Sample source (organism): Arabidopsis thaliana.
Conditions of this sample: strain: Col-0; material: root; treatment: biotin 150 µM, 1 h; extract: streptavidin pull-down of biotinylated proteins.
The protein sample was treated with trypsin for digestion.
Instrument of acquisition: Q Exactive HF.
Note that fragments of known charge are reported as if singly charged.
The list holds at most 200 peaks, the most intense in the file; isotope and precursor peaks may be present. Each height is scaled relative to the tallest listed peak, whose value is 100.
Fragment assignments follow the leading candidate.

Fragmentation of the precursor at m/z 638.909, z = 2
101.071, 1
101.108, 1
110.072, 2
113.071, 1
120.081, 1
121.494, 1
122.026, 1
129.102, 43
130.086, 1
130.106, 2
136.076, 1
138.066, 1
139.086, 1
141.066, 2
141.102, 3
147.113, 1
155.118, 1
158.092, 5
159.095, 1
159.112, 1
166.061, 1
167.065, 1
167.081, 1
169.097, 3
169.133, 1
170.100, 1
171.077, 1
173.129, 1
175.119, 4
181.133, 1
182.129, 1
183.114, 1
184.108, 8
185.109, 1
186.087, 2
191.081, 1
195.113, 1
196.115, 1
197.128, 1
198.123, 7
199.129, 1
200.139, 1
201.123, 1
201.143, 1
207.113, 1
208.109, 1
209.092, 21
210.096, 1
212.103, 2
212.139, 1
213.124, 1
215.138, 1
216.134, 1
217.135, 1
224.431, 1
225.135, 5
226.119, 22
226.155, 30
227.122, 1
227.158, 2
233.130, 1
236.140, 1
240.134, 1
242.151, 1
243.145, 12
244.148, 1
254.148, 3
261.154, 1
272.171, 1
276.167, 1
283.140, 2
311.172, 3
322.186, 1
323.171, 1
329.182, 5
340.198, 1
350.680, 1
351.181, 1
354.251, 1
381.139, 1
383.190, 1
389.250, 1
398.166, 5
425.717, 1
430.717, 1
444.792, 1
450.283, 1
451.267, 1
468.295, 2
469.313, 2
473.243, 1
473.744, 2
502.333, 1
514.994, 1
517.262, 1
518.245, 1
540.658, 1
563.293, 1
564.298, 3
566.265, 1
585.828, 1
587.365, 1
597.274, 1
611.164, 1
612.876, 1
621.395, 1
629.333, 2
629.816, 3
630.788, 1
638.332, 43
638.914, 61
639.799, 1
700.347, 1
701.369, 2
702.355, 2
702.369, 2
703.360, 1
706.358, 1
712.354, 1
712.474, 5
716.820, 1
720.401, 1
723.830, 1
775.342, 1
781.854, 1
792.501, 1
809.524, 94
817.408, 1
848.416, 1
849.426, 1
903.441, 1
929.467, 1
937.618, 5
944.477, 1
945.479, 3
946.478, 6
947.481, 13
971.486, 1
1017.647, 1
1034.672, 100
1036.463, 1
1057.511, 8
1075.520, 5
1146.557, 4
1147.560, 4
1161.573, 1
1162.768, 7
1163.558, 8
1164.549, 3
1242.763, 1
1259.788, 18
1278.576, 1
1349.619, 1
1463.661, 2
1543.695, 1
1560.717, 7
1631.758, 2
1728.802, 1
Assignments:
| m/z | ion |
|---|---|
| 101.108 | K immonium |
| 158.092 | y1-NH3+ |
| 159.095 | y1-NH3+ isotope |
| 175.119 | y1+ |
| 195.113 | int. PP |
| 197.128 | int. IT-H2O |
| 215.138 | int. IT |
| 225.135 | b2-H2O+ |
| 226.119 | b2-NH3+ |
| 226.155 | int. KP |
| 227.122 | b2-NH3+ isotope |
| 227.158 | int. KP isotope |
| 243.145 | b2+ |
| 244.148 | b2+ isotope |
| 276.167 | y2+ |
| 322.186 | b3-H2O+ |
| 323.171 | b3-NH3+ |
| 340.198 | b3+ |
| 354.251 | int. KPK |
| 389.250 | y3+ |
| 444.792 | b8++ |
| 450.283 | b4-H2O+ |
| 451.267 | b4-NH3+ |
| 468.295 | b4+ |
| 469.313 | y8++ |
| 502.333 | y4+ |
| 712.474 | y6+ |
| 792.501 | y7-NH3+ |
| 809.524 | y7+ |
| 937.618 | y8+ |
| 1017.647 | y9-NH3+ |
| 1034.672 | y9+ |
| 1162.768 | y10+ |
Candidate sequences: {"NKPKPPIIITR": "99%"}
Mods: none
Monoisotopic mass: 1275.8027 Da
Matched intensity: 46%
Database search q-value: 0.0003
Residues whose order the peaks leave open: P6-I7